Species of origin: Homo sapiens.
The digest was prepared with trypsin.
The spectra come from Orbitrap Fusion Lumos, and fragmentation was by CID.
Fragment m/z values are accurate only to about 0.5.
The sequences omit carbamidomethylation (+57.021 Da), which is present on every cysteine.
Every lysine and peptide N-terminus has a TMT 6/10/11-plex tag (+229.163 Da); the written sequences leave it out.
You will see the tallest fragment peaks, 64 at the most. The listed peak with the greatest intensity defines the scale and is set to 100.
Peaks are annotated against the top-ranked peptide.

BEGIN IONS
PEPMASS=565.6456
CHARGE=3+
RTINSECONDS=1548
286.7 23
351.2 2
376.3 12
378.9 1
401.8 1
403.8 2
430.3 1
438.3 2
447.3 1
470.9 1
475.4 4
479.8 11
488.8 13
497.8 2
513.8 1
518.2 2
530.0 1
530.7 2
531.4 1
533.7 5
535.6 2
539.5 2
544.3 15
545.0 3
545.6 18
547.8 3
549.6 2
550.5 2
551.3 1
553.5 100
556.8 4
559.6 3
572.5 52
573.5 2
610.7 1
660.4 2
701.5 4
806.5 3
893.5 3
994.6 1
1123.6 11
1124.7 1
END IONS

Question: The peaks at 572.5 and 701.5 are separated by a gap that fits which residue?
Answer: The distance between the peaks is 129.0, which fits the residue mass of glutamate (E), 129.0.

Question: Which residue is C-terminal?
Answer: K = lysine.

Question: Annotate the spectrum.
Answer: y1 +K (376.3), y2 +V (475.4), y3 +P (572.5), y3 2+ (286.7), y4 +E (701.5), b6 (806.5), b7 +S (893.5), b9 +TE (1123.6), b7-H2O 2+ (438.3), b8-H2O 2+ (488.8), b9-H2O 2+ (553.5), y3 M+1 (573.5), b9 M+1 (1124.7)

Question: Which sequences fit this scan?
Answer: ETTSGTSTEPVK - 0.99